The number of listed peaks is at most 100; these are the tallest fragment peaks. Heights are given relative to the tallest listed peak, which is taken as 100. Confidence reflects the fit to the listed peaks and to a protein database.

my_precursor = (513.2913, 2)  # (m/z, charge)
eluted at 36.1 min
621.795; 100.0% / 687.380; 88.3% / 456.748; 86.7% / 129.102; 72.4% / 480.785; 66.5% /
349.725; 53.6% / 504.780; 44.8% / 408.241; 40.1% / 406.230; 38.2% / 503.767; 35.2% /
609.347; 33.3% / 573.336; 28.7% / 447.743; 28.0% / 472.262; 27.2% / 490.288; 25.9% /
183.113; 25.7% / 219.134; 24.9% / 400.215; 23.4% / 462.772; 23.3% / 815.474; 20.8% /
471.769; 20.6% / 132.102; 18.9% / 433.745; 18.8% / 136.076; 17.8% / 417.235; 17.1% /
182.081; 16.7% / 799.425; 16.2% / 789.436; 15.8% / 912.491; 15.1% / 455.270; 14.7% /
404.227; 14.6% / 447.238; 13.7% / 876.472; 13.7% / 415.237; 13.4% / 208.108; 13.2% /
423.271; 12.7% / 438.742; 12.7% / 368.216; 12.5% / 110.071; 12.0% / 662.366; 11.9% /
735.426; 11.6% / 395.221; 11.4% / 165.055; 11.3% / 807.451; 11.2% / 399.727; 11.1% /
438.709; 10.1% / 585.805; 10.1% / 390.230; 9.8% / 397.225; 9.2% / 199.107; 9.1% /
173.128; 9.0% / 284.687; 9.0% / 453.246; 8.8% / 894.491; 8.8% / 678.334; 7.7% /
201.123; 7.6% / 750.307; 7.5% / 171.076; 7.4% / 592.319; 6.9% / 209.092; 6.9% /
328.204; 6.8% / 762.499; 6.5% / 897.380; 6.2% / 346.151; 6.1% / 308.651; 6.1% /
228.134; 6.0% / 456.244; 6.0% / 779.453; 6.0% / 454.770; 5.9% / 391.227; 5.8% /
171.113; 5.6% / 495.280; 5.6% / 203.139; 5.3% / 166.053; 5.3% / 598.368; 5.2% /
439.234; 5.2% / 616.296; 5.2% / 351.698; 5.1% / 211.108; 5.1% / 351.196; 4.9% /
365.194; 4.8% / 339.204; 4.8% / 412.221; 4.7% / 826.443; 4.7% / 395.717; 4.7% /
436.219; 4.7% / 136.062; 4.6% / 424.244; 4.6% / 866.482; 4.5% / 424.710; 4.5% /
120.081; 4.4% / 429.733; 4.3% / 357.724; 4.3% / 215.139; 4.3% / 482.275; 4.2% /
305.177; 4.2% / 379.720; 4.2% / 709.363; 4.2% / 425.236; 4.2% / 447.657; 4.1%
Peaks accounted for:
132.102: y1
219.134: y2
417.235: y4
573.336: y5
687.380: y6
815.474: y7
408.241: y7++
211.108: b2
339.204: b3
453.246: b4
609.347: b5
305.177: b5++
807.451: b7
404.227: b7++
447.743: b8++
201.123: y2-H2O
399.727: y7-NH3++
436.219: b4-NH3
592.319: b5-NH3
789.436: b7-H2O
395.221: b7-H2O++
395.717: b7-NH3++
876.472: b8-H2O
438.742: b8-H2O++
439.234: b8-NH3++
183.113: a2
779.453: a7
504.780: precursor-NH3++
Best match: [-17.0265]-QVKNRPTSI
Confidence: 99%
Modified residues: cyclisation to pyroglutamate on the N-terminus | Formula: C44H76N14O14 | Explained intensity: 33% | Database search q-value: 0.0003 | Species: Homo sapiens | Precursor neutral mass: 1024.568 Da | Stretches of unproven order: Q1-V2, P6-T7

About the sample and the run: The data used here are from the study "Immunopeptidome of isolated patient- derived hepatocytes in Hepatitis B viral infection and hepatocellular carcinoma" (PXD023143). Species: Homo sapiens. The sample: extract: HLA-I bound peptides (immunoprecipitation). Peptides analyzed as is, no protease digest. These are HCD spectra acquired on Orbitrap Fusion Lumos.